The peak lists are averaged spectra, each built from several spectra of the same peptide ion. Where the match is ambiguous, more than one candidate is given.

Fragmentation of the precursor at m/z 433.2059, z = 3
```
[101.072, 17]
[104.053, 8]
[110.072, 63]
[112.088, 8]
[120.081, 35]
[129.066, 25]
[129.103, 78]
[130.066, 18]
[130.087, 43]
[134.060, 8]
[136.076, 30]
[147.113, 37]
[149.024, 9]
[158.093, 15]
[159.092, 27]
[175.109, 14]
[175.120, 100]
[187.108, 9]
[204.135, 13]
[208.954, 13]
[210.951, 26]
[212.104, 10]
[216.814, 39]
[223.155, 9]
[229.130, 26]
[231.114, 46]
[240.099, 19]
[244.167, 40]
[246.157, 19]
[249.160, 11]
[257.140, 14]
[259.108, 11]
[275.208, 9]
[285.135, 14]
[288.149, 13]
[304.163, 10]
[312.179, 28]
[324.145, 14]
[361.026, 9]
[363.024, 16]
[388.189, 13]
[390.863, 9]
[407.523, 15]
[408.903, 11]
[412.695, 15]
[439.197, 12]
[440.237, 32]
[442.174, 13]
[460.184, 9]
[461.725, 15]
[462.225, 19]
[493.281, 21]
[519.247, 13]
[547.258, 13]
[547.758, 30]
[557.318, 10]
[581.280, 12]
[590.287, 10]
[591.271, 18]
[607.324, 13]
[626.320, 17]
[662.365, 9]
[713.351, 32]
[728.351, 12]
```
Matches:
1. QQEAQSWQHR, probability 99%
PTMs: none; Elemental formula: C54H80N20O18; Calculated monoisotopic mass: 1296.5959 Da
Explained peaks: 175.120 [y1], 110.072 [immonium H], 713.351 [y5], 440.237 [y3], 312.179 [y2], 159.092 [immonium W], 229.130 [a2], 240.099 [b2-NH3], 101.072 [a1], 626.320 [y4], 158.093 [y1-NH3], 412.695 [y6-NH3^2], 439.197 [b4-H2O], 112.088 [immonium R-NH3]

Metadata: The sample was taken from Escherichia coli. The technique used to fragment the peptides was HCD.